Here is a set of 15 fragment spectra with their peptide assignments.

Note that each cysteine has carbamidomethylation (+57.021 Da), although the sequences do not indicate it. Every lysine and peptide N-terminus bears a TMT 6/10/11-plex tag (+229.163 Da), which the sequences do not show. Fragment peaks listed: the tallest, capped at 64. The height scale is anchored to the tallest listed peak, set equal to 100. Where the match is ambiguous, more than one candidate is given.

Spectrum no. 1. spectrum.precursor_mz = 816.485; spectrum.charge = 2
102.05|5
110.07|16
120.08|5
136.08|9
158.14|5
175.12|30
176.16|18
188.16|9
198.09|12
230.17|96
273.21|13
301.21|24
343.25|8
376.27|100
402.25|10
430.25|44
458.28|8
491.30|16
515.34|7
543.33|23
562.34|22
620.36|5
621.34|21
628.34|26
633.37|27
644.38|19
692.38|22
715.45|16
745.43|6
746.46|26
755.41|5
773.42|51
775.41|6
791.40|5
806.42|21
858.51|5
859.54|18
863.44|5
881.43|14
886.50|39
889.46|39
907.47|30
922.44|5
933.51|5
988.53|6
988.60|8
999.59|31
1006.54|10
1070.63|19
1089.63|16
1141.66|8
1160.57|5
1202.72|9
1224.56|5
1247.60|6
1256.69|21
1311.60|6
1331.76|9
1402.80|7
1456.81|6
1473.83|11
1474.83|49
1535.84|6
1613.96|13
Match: AELTEILAADK [99%]
Labelled peaks: 102.05 immonium E, 230.17 whole tag, 273.21 a1, 301.21 b1, 376.27 y1, 402.25 a2, 430.25 b2, 491.30 y2, 515.34 a3, 543.33 b3, 562.34 y3, 633.37 y4, 644.38 b4, 745.43 a5, 746.46 y5, 755.41 b5-H2O, 773.42 b5, 858.51 a6, 859.54 y6, 886.50 b6, 999.59 b7, 1070.63 b8, 1089.63 y8, 1141.66 b9, 1202.72 y9, 1256.69 b10, 1331.76 y10

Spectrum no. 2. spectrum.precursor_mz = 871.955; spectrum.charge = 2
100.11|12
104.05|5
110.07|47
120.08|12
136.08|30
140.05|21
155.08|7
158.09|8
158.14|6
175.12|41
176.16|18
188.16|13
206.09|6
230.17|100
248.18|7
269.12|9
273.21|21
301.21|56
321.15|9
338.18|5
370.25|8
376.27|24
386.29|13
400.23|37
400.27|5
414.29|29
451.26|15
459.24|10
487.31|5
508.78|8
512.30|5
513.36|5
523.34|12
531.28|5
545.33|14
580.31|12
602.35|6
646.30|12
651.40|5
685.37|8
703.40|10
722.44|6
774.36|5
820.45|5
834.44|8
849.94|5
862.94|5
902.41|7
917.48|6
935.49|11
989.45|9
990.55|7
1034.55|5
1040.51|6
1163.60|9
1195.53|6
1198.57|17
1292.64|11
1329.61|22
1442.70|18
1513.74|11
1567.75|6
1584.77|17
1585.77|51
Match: AIMGTMTVEEIYR [99%]
Labelled peaks: 104.05 immonium M, 136.08 immonium Y, 158.09 y1-NH3, 175.12 y1, 230.17 whole tag, 273.21 a1, 301.21 b1, 321.15 y2-NH3, 338.18 y2, 386.29 a2, 414.29 b2, 451.26 y3, 545.33 b3, 580.31 y4, 602.35 b4, 703.40 b5, 834.44 b6, 862.94 p-H2O^2, 917.48 b7-H2O, 935.49 b7, 1034.55 b8, 1040.51 y8, 1163.60 b9, 1198.57 y10, 1292.64 b10, 1329.61 y11, 1442.70 y12

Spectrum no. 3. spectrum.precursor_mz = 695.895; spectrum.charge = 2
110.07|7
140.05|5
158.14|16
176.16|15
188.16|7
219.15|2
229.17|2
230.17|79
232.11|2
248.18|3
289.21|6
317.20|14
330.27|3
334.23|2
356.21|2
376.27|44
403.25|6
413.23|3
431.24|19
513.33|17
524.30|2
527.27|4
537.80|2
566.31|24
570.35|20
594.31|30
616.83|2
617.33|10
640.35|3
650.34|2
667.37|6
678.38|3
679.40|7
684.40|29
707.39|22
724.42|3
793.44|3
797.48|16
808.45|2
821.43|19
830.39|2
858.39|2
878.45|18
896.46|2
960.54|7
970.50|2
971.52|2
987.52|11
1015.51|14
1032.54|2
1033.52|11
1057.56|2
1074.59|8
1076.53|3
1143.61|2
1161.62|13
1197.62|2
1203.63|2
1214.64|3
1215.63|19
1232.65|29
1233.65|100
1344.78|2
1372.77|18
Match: SNYINGHK [99%]
Labelled peaks: 110.07 immonium H, 230.17 whole tag, 289.21 a1, 317.20 b1, 376.27 y1, 403.25 a2, 413.23 b2-H2O, 431.24 b2, 513.33 y2, 537.80 y7^2, 566.31 a3, 570.35 y3, 594.31 b3, 667.37 y4-NH3, 679.40 a4, 684.40 y4, 707.39 b4, 793.44 a5, 797.48 y5, 821.43 b5, 878.45 b6, 960.54 y6, 987.52 a7, 1015.51 b7, 1057.56 y7-NH3, 1074.59 y7

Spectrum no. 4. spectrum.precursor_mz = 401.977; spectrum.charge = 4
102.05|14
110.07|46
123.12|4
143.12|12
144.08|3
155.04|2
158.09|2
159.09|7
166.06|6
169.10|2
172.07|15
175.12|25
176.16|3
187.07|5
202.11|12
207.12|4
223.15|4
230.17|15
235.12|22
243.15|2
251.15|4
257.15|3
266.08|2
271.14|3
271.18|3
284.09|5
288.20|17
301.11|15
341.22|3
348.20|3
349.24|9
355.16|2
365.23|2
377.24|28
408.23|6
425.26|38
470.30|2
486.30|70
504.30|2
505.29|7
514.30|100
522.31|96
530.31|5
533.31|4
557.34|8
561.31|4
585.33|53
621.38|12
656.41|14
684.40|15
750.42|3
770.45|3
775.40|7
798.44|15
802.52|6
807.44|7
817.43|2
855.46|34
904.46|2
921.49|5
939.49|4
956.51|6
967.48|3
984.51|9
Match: FHAVNGEVPHIR [99%]
Labelled peaks: 102.05 immonium E, 110.07 immonium H, 144.08 internal NG-CO, 158.09 y1-NH3, 172.07 internal NG, 175.12 y1, 187.07 internal GE, 207.12 internal PH-CO, 223.15 internal HI-CO, 230.17 whole tag, 235.12 internal PH, 251.15 internal HI, 271.14 internal VNG, 271.18 y2-NH3, 288.20 y2, 301.11 internal NGE, 348.20 internal PHI, 349.24 a1, 377.24 b1, 408.23 y3-NH3, 425.26 y3, 486.30 a2, 504.30 y4-H2O, 505.29 y4-NH3, 514.30 b2, 522.31 y4, 557.34 a3, 585.33 b3, 621.38 y5, 656.41 a4, 684.40 b4, 750.42 y6, 770.45 a5, 798.44 b5, 807.44 y7, 855.46 b6, 904.46 y8-NH3, 921.49 y8, 956.51 a7, 967.48 b7-NH3, 984.51 b7

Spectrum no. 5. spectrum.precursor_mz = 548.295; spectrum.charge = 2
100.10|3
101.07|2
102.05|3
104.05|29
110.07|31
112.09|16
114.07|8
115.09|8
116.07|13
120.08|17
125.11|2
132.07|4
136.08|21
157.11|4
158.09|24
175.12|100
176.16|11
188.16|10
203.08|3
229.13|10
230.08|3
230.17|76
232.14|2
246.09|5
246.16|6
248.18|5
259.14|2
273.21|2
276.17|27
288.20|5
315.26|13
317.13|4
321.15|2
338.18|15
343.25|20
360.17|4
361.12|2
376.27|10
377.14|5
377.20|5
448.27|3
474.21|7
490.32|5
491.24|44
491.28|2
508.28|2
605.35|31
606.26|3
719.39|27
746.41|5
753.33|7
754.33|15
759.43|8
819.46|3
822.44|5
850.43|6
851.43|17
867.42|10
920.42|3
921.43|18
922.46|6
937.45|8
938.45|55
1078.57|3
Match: LFDNMAR [99%]
Labelled peaks: 104.05 immonium M, 112.09 immonium R-NH3, 120.08 immonium F, 157.11 y1-H2O, 158.09 y1-NH3, 175.12 y1, 203.08 internal MA, 229.13 y2-NH3, 230.08 internal DN, 230.17 whole tag, 246.09 internal NM, 246.16 y2, 315.26 a1, 317.13 internal NMA, 343.25 b1, 360.17 y3-NH3, 361.12 internal DNM, 377.14 internal FDN, 377.20 y3, 474.21 y4-NH3, 490.32 b2, 491.24 y4, 605.35 b3, 606.26 y5, 719.39 b4, 753.33 y6, 822.44 a5, 850.43 b5

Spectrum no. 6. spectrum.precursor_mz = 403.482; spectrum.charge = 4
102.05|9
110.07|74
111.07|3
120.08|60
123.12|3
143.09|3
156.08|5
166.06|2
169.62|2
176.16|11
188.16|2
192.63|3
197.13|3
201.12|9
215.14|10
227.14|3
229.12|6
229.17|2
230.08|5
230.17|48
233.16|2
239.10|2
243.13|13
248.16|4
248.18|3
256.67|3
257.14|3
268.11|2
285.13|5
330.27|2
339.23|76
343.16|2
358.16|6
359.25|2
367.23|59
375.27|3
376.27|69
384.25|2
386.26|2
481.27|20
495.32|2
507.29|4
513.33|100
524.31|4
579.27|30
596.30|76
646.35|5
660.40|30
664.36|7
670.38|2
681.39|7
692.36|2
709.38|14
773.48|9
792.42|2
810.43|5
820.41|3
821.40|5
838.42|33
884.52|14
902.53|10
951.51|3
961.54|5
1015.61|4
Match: HNDLELFHK [99%]
Labelled peaks: 102.05 immonium E, 110.07 immonium H, 111.07 immonium H 13C, 120.08 immonium F, 201.12 internal DL-CO, 215.14 internal LE-CO, 229.12 internal DL, 230.08 internal ND, 230.17 whole tag, 243.13 internal LE, 257.14 internal FH-CO, 285.13 internal FH, 339.23 a1, 343.16 internal NDL, 358.16 internal DLE, 359.25 y1-NH3, 367.23 b1, 376.27 y1, 481.27 b2, 495.32 y2-H2O, 513.33 y2, 579.27 b3-NH3, 596.30 b3, 660.40 y3, 681.39 a4, 692.36 b4-NH3, 709.38 b4, 773.48 y4, 810.43 a5, 820.41 b5-H2O, 821.40 b5-NH3, 838.42 b5, 884.52 y5-H2O, 902.53 y5, 951.51 b6, 1015.61 y6

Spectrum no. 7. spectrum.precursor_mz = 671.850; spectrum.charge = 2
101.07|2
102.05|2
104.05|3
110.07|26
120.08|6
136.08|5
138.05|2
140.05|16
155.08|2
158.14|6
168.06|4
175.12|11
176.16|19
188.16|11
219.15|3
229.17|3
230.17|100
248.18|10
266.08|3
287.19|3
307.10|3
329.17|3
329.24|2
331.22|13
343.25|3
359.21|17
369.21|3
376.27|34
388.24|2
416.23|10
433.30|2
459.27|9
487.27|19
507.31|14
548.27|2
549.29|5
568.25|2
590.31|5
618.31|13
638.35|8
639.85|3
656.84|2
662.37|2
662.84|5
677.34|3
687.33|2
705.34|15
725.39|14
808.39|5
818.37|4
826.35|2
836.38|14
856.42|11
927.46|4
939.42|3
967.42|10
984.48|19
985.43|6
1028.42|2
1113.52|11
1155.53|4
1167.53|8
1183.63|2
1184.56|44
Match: EGAMSMMK [99%]
Labelled peaks: 102.05 immonium E, 104.05 immonium M, 230.17 whole tag, 331.22 a1, 359.21 b1, 376.27 y1, 388.24 a2, 416.23 b2, 459.27 a3, 487.27 b3, 507.31 y2, 590.31 a4, 618.31 b4, 638.35 y3, 662.84 p-H2O^2, 677.34 a5, 687.33 b5-H2O, 705.34 b5, 725.39 y4, 808.39 a6, 818.37 b6-H2O, 836.38 b6, 856.42 y5, 927.46 y6, 967.42 b7, 984.48 y7

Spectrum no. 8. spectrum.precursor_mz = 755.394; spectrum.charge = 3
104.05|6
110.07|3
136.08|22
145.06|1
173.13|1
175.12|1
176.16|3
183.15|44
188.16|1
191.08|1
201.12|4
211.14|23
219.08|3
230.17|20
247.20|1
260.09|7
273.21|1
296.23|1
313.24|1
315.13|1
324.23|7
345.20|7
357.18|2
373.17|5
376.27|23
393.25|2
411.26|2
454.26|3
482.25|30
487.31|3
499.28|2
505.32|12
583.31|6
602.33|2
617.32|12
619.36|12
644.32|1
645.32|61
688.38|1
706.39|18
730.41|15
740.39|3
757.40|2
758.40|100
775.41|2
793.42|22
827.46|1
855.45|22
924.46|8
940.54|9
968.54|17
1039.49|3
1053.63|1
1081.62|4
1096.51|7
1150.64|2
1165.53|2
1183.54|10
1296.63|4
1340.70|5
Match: DHYLPILSGDMSSNEK [99%]
Labelled peaks: 104.05 immonium M, 110.07 immonium H, 136.08 immonium Y, 145.06 internal SG, 173.13 internal LS-CO, 183.15 internal LP-CO, 191.08 internal MS-CO, 201.12 internal LS, 211.14 internal LP, 219.08 internal MS, 230.17 whole tag, 260.09 internal SGD, 324.23 internal LPI, 345.20 b1, 373.17 internal LSGD, 376.27 y1, 411.26 internal PILS, 454.26 a2, 482.25 b2, 487.31 y2-H2O, 505.32 y2, 583.31 internal PILSGD, 602.33 y3-NH3, 617.32 a3, 619.36 y3, 645.32 b3, 688.38 y4-H2O, 706.39 y4, 730.41 a4, 740.39 b4-H2O, 758.40 b4, 775.41 y5-H2O, 793.42 y5, 827.46 a5, 855.45 b5, 924.46 y6, 940.54 a6, 968.54 b6, 1039.49 y7, 1053.63 a7, 1081.62 b7, 1096.51 y8, 1150.64 b8-H2O, 1165.53 y9-H2O, 1183.54 y9, 1296.63 y10, 1340.70 b10

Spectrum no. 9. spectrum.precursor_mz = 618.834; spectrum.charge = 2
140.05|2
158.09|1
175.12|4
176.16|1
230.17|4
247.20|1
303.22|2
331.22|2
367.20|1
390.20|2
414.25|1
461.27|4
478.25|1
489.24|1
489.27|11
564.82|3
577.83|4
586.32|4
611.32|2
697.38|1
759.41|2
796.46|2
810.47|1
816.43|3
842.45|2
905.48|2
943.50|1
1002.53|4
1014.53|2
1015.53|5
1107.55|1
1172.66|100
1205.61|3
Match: TM(ox)PWLTSR [90%]
Labelled peaks: 158.09 y1-NH3, 175.12 y1, 230.17 whole tag, 303.22 a1, 331.22 b1, 414.25 b2-CH4SO, 478.25 b2, 697.38 b4-CH4SO, 759.41 y6, 810.47 b5-CH4SO, 842.45 y7-CH4SO

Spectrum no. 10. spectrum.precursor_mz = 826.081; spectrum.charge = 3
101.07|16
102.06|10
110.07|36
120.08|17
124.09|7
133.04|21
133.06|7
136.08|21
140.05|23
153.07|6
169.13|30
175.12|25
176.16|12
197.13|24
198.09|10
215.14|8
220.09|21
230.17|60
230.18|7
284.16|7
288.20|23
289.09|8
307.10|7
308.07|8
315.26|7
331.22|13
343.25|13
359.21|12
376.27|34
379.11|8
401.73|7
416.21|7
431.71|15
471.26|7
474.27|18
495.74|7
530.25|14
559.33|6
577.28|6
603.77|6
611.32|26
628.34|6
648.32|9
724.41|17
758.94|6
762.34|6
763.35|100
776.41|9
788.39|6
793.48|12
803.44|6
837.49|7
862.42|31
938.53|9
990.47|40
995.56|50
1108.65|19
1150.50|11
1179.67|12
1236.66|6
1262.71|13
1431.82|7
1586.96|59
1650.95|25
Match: EMSADVQCM(ox)ALGTILHGELR [99%]
Labelled peaks: 101.07 immonium Q, 102.06 immonium E, 110.07 immonium H, 133.04 immonium C(cam), 175.12 y1, 197.13 internal TI-H2O, 215.14 internal TI, 230.17 whole tag, 288.20 y2, 289.09 internal QC, 308.07 internal CM(ox), 331.22 a1, 359.21 b1, 379.11 internal CM(ox)A, 474.27 y4, 577.28 b3, 611.32 y5, 648.32 b4, 724.41 y6, 763.35 b5, 837.49 y7, 862.42 b6, 938.53 y8, 990.47 b7, 995.56 y9, 1108.65 y10, 1150.50 b8, 1179.67 y11, 1262.71 y12-CH4SO

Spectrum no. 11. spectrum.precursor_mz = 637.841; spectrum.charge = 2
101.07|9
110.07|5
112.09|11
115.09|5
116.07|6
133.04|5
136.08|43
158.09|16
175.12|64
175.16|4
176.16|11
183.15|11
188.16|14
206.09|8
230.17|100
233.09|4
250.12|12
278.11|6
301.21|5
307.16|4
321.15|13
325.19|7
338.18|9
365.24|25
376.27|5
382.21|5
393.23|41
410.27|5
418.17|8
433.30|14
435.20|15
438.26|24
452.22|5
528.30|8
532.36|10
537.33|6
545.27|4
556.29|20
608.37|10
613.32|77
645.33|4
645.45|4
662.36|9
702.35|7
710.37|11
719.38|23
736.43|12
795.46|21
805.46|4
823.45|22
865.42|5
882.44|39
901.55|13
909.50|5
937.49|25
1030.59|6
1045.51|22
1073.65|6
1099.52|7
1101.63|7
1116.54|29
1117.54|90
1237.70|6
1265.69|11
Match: YYGPINYR [99%]
Labelled peaks: 112.09 immonium R-NH3, 136.08 immonium Y, 158.09 y1-NH3, 175.12 y1, 230.17 whole tag, 250.12 internal NY-CO, 278.11 internal NY, 321.15 y2-NH3, 325.19 internal PIN, 338.18 y2, 365.24 a1, 382.21 internal GPIN, 393.23 b1, 435.20 y3-NH3, 452.22 y3, 528.30 a2, 556.29 b2, 613.32 b3, 645.33 y5-NH3, 662.36 y5, 702.35 y6-NH3, 710.37 b4, 719.38 y6, 795.46 a5, 823.45 b5, 865.42 y7-NH3, 882.44 y7, 909.50 a6, 937.49 b6

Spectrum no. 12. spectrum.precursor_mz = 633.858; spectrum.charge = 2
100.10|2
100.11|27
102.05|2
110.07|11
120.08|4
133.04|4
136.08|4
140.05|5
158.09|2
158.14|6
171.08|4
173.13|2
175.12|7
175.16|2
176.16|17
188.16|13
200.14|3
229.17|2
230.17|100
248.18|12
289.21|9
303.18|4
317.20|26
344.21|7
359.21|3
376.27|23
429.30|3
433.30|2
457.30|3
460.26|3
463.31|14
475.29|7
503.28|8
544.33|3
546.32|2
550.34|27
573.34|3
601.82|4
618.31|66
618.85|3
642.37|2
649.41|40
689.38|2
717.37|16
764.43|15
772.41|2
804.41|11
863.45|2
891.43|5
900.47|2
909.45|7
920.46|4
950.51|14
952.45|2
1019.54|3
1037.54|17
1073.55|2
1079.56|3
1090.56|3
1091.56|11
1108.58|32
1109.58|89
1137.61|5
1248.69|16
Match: SWDVSSK [99%]
Labelled peaks: 230.17 whole tag, 289.21 a1, 317.20 b1, 376.27 y1, 463.31 y2, 475.29 a2, 503.28 b2, 550.34 y3, 618.31 b3, 649.41 y4, 689.38 a4, 717.37 b4, 764.43 y5, 804.41 b5, 863.45 a6, 891.43 b6, 950.51 y6

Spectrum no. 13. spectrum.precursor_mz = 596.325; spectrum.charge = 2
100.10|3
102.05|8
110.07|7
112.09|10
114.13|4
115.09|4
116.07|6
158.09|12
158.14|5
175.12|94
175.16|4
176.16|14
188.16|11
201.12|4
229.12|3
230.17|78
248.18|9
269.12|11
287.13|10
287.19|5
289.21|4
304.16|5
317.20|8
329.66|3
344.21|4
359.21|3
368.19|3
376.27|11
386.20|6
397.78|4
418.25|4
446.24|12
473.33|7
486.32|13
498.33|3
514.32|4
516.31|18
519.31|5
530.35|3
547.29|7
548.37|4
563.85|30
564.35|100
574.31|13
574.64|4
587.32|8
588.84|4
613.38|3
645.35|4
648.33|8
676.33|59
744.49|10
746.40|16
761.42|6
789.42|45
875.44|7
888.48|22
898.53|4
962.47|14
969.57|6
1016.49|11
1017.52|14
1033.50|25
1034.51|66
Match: SETEIVER [99%]
Labelled peaks: 102.05 immonium E, 112.09 immonium R-NH3, 158.09 y1-NH3, 175.12 y1, 230.17 whole tag, 287.13 y2-NH3, 289.21 a1, 304.16 y2, 317.20 b1, 386.20 y3-NH3, 418.25 a2, 446.24 b2, 516.31 y4, 547.29 b3, 587.32 p-H2O^2, 645.35 y5, 648.33 a4, 676.33 b4, 746.40 y6, 761.42 a5, 789.42 b5, 875.44 y7, 888.48 b6, 1017.52 b7

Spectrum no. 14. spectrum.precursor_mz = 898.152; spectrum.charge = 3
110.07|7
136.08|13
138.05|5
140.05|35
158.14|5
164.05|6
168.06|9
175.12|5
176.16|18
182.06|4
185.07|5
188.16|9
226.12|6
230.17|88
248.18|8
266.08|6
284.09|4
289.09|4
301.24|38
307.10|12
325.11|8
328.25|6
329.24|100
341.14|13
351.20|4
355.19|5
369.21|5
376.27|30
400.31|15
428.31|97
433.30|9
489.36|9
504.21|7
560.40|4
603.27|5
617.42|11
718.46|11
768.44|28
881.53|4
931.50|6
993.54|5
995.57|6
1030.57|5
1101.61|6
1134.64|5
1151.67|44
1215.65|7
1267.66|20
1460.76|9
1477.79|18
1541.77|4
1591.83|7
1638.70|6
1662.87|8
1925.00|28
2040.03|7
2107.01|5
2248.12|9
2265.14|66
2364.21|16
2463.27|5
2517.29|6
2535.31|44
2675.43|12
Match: VVPQDYVANPNDRNYTGALK [99%]
Labelled peaks: 136.08 immonium Y, 226.12 internal PQ, 230.17 whole tag, 301.24 a1, 329.24 b1, 341.14 internal PQD, 376.27 y1, 400.31 a2, 428.31 b2, 489.36 y2, 504.21 internal PQDY, 560.40 y3, 603.27 internal PQDYV, 617.42 y4, 718.46 y5, 768.44 b5, 881.53 y6, 931.50 b6, 995.57 y7, 1030.57 b7, 1101.61 b8, 1134.64 y8-NH3, 1151.67 y8, 1215.65 b9, 1460.76 y11-NH3, 1477.79 y11, 1541.77 b12, 1591.83 y12, 1662.87 y13, 1925.00 y15, 2040.03 y16, 2248.12 y18-NH3, 2265.14 y18, 2364.21 y19

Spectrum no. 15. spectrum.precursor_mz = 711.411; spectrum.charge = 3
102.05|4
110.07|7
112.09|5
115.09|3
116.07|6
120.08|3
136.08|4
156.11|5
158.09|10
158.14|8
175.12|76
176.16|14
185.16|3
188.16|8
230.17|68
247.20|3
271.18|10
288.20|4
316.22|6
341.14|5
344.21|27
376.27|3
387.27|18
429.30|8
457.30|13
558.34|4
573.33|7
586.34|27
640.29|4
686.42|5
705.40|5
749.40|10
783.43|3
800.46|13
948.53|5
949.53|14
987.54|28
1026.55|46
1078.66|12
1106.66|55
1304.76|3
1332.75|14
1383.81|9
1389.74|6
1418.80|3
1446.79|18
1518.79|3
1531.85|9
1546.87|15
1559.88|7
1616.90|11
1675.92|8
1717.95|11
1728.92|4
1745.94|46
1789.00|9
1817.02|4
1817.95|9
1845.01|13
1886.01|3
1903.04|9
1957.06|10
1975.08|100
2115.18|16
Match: NLEYKPENLGEVLR [99%]
Labelled peaks: 102.05 immonium E, 112.09 immonium R-NH3, 136.08 immonium Y, 158.09 y1-NH3, 175.12 y1, 230.17 whole tag, 271.18 y2-NH3, 288.20 y2, 316.22 a1, 341.14 internal PEN, 344.21 b1, 387.27 y3, 429.30 a2, 457.30 b2, 558.34 a3, 573.33 y5, 586.34 b3, 640.29 internal PENLGE, 686.42 y6, 705.40 p-H2O^3, 749.40 b4, 783.43 y7-NH3, 800.46 y7, 1026.55 y9, 1078.66 a5, 1106.66 b5, 1304.76 a7, 1332.75 b7, 1383.81 y10, 1418.80 a8, 1446.79 b8, 1546.87 y11, 1559.88 b9, 1616.90 b10, 1675.92 y12, 1717.95 a11, 1728.92 b11-NH3, 1745.94 b11, 1789.00 y13, 1817.02 a12, 1845.01 b12

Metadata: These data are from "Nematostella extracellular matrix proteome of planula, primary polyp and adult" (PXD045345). organism=Nematostella vectensis. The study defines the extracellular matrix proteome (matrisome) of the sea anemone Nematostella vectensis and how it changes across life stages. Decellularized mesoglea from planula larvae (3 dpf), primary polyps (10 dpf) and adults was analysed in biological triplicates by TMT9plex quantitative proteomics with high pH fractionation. Cleaved with trypsin. The data come from Q Exactive.